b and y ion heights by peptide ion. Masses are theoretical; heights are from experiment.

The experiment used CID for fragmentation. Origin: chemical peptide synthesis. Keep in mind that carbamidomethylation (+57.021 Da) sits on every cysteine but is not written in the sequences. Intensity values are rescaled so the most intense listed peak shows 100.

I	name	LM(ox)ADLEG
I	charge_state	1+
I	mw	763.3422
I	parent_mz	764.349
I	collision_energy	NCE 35
| MZ | RelativeIntensity | Annotation |
| ---: | ---: | ---: |
| 261.127 | 3 | b2 |
| 332.164 | 4 | b3 |
| 447.191 | 20 | b4 |
| 504.230 | 10 | y5 |
| 560.275 | 45 | b5 |
| 689.317 | 100 | b6 |

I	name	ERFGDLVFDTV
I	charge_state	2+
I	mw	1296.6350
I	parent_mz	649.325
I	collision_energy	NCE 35
| MZ | RelativeIntensity | Annotation |
| ---: | ---: | ---: |
| 219.134 | 4 | y2 |
| 286.151 | 2 | b2 |
| 334.161 | 4 | y3 |
| 433.219 | 1 | b3 |
| 481.229 | 14 | y4 |
| 482.748 | 4 | b8^2 |
| 490.241 | 5 | b4 |
| 540.261 | 13 | b9^2 |
| 580.298 | 18 | y5 |
| 584.803 | 8 | y10^2 |
| 590.785 | 100 | b10^2 |
| 605.268 | 21 | b5 |
| 693.382 | 3 | y6 |
| 718.352 | 8 | b6 |
| 808.409 | 2 | y7 |
| 817.420 | 28 | b7 |
| 865.430 | 5 | y8 |
| 964.489 | 15 | b8 |
| 1012.499 | 3 | y9 |
| 1079.516 | 11 | b9 |
| 1180.563 | 3 | b10 |

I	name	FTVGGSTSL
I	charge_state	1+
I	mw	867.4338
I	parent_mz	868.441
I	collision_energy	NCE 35
| MZ | RelativeIntensity | Annotation |
| ---: | ---: | ---: |
| 320.182 | 3 | y3 |
| 348.192 | 1 | b3 |
| 405.213 | 4 | b4 |
| 407.214 | 3 | y4 |
| 462.235 | 13 | b5 |
| 464.235 | 8 | y5 |
| 521.257 | 63 | y6 |
| 549.267 | 22 | b6 |
| 620.325 | 100 | y7 |
| 650.314 | 27 | b7 |
| 721.373 | 8 | y8 |
| 737.346 | 41 | b8 |

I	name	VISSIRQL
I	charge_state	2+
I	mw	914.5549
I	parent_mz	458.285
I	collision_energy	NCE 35
| MZ | RelativeIntensity | Annotation |
| ---: | ---: | ---: |
| 213.160 | 30 | b2 |
| 260.160 | 1 | y2 |
| 300.192 | 5 | b3 |
| 352.208 | 3 | y6^2 |
| 387.224 | 2 | b4 |
| 392.737 | 7 | b7^2 |
| 408.751 | 2 | y7^2 |
| 416.262 | 10 | y3 |
| 500.308 | 3 | b5 |
| 529.346 | 5 | y4 |
| 616.378 | 8 | y5 |
| 656.409 | 3 | b6 |
| 703.410 | 100 | y6 |
| 784.468 | 3 | b7 |
| 816.494 | 1 | y7 |